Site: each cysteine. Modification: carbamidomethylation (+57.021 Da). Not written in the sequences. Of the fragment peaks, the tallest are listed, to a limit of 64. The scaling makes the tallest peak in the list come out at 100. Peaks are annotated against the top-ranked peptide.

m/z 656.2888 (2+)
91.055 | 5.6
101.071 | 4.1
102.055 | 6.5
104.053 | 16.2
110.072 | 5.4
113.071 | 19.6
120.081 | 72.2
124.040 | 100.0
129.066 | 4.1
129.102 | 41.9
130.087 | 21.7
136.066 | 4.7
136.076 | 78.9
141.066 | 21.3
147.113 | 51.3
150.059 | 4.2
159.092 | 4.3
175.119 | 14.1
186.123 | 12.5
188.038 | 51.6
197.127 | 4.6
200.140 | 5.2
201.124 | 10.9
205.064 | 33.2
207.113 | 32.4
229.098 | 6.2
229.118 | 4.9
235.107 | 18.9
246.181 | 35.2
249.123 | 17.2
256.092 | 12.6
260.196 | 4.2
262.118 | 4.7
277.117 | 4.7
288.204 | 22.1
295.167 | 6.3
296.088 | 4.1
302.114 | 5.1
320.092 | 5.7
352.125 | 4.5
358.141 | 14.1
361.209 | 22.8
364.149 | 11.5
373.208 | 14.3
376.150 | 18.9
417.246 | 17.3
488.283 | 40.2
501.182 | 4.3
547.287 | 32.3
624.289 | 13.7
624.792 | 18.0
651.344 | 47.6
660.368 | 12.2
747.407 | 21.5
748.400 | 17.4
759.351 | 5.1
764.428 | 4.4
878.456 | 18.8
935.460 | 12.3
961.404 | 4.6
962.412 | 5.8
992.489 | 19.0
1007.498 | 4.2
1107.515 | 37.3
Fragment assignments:
147.11	y1 +K
246.18	y2 +V
361.21	y3 +D
547.29	y4 +W
660.37	y5 +I
747.41	y6 +S
878.46	y7 +M
935.46	y8 +G
992.49	y9 +G
1107.52	y10 +D
205.06	b2 +GM(+15.99)
320.09	b3 +D
129.10	y1-H2O
130.09	y1-NH3
141.07	b2-CH4SO
256.09	b3-CH4SO
624.29	prec-CH4SO²⁺
104.05	imm M
159.09	imm W
624.79	prec-CH4SO²⁺ M+1
Sequences that fit: {"GM(+15.99)DGGMSIWDVK": "firm"}
Explained intensity: 38% | Bond coverage: 10 of 11 | Taxon: Homo sapiens | Neutral mass: 1310.563 Da | Order taken from the database: G1-M2

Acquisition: The sample comes from Homo sapiens. Sample conditions: material: peripheral blood mononuclear cell nuclear extract; treatment: none (nuclear proteome); extract: nuclear extract, FASP digest; method: label-free, SAX fractionation; fraction: SAX pH 3. Frag. method: HCD.